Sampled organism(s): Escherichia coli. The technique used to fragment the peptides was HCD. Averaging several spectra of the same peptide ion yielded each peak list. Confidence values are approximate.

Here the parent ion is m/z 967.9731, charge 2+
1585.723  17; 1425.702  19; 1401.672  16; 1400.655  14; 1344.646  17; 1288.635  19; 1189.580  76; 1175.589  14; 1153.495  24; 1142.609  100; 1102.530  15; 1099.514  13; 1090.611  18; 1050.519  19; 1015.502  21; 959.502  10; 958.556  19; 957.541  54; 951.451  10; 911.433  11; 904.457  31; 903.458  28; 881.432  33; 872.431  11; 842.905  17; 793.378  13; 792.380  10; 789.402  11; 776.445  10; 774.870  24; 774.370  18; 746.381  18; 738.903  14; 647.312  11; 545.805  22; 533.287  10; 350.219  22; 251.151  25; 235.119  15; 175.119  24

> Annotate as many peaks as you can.
y1 at 175.12; y7 at 789.40; y9 at 1015.50; y10 at 1102.53; y11 at 1189.58; y12 at 1288.64; y13 at 1425.70; y14 at 1585.72; y14++ at 793.38; y15++ at 842.91; y16++ at 911.43; b2 at 251.15; b3 at 350.22; b5 at 647.31; b6 at 746.38

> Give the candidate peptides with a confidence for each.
{"LHVC(cam)HVSSPEGVEEVTR": "99%"}

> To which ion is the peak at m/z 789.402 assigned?
The ion y7 accounts for m/z 789.402: the last 7 residues (GVEEVTR), charge 1+.

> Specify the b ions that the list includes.
b2, b3, b5 and b6.